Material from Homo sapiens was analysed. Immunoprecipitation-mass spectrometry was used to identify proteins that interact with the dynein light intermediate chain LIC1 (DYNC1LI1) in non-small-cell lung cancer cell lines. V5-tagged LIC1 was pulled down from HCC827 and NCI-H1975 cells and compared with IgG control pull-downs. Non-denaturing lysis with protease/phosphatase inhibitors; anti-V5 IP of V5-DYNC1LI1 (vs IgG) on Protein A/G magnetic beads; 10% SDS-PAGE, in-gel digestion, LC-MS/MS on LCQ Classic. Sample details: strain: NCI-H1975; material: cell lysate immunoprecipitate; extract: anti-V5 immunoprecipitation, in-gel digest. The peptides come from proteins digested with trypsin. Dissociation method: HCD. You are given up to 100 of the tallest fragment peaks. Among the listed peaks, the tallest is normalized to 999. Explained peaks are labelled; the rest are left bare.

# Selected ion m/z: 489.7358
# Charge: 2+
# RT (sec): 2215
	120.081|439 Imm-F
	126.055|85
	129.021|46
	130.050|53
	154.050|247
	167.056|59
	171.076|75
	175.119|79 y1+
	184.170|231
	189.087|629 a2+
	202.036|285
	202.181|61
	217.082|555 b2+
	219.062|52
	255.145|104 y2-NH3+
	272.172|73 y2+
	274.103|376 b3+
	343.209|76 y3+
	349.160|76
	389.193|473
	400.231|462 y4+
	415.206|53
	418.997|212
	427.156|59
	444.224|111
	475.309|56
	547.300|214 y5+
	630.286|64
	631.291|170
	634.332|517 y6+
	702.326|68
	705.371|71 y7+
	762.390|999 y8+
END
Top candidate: SEGASFGAPR
Estimated confidence: 99%
Modifications: none | Chemical formula: C41H63N13O15 | Observed mass: 977.457 Da | Residues the ladder does not order: S1-E2